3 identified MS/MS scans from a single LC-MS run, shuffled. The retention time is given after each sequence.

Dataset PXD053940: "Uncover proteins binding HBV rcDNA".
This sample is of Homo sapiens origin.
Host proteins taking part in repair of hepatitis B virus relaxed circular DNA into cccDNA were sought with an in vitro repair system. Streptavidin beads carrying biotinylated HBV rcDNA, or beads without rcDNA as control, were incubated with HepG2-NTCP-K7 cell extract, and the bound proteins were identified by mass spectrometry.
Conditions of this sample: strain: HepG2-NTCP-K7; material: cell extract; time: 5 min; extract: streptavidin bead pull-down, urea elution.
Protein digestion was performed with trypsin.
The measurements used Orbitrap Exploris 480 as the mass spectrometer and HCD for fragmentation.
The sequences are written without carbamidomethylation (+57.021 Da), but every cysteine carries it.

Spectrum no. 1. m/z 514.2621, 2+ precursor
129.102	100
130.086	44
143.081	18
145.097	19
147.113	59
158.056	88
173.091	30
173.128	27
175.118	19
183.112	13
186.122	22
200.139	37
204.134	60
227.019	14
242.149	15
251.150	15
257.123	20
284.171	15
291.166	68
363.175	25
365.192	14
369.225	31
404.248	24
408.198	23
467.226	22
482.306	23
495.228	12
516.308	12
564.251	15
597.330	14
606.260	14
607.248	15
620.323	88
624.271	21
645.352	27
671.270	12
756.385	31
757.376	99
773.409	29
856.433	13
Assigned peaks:
m/z 129.102: y1-H2O
m/z 130.086: y1-NH3
m/z 147.113: y1
m/z 158.056: b1
m/z 186.122: y2-H2O
m/z 204.134: y2
m/z 251.150: internal LH
m/z 291.166: y3
m/z 404.248: y4
m/z 408.198: b3
m/z 467.226: internal LHSE
m/z 495.228: b4
m/z 606.260: b5-H2O
m/z 607.248: b5-NH3
m/z 620.323: y6
m/z 624.271: b5
m/z 757.376: y7
Candidate sequences:
1. (carb)-NLHSEISGK | fairly confident
Eluted at 18.9 min

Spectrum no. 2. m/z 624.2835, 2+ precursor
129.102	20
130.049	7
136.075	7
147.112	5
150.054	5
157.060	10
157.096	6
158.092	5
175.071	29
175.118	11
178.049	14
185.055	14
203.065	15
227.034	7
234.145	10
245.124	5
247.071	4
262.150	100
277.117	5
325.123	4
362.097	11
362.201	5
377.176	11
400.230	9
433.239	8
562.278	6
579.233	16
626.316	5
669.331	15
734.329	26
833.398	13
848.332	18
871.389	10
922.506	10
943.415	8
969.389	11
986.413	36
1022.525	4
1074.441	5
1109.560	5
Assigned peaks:
m/z 129.102: a1
m/z 157.096: b1
m/z 158.092: y1-NH3
m/z 175.071: internal DS-CO
m/z 175.118: y1
m/z 185.055: internal DS-H2O
m/z 203.065: internal DS
m/z 245.124: y2-NH3
m/z 262.150: y2
m/z 377.176: y3
m/z 400.230: b3
m/z 579.233: y5
m/z 669.331: b6
m/z 848.332: y8
m/z 871.389: b8
m/z 969.389: b9-NH3
m/z 986.413: b9
m/z 1074.441: y10-NH3
Candidate sequences:
1. (carb)-ISRPGDSDDSR | fairly confident
Eluted at 17.3 min

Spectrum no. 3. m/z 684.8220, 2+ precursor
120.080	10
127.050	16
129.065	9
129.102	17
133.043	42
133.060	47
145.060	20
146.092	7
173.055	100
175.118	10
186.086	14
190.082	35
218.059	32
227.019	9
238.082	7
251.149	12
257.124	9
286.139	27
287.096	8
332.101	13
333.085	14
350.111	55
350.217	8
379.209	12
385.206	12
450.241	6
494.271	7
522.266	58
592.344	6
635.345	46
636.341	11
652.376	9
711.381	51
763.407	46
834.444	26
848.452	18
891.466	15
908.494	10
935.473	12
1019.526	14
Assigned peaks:
m/z 120.080: Imm-F
m/z 145.060: a1
m/z 173.055: b1
m/z 175.118: y1
m/z 287.096: b2
m/z 711.381: y5
m/z 935.473: y7
Candidate sequences:
1. (carb)-ENFSHPYYLR | fairly confident
Eluted at 43.7 min